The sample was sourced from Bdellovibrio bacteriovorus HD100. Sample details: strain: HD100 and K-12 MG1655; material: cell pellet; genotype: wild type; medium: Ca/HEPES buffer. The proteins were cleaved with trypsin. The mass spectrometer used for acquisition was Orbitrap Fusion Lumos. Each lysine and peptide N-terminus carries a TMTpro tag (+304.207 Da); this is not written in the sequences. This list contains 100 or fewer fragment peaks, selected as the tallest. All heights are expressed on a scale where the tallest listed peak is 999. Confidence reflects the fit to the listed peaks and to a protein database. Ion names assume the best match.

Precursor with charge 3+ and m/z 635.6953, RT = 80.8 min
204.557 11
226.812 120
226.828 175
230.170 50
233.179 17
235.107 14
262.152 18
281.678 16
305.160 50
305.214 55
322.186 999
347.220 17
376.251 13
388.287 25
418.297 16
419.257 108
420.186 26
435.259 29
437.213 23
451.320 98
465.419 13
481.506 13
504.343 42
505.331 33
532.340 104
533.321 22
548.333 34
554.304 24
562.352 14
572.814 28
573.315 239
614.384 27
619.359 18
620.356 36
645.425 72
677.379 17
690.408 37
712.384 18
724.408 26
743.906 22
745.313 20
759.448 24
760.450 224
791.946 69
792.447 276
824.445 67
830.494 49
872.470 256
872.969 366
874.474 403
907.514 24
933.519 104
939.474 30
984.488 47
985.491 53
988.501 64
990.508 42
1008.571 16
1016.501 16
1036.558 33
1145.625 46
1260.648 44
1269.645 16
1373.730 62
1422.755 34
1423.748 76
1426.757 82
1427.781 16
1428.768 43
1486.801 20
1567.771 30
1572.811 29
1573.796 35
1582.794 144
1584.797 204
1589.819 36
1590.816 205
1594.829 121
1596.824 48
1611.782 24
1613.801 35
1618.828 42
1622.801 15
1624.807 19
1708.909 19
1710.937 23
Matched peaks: 322.19 y2, 437.21 y3, 435.26 y4²⁺, 1145.63 y6, 573.32 y6²⁺, 1260.65 y7, 1373.73 y8, 1486.80 y9, 743.91 y9²⁺, 419.26 b1, 532.34 b2, 645.43 b3, 760.45 b4, 907.51 b5, 1036.56 b6, 792.45 b8²⁺, 305.16 y2-NH3, 420.19 y3-NH3, 504.34 a2, 1008.57 a6, 677.38 int EKD, 824.45 int DFEK, 305.21 tag ion
First choice: NILDFEKDFR 99%
Modified residues: only the fixed ones
Molecular formula: C75[13C]14H139N17[15N]4O24
Precursor error: -0.6 ppm
Precursor neutral mass: 1904.064 Da
Order not shown by the fragments: F9-R10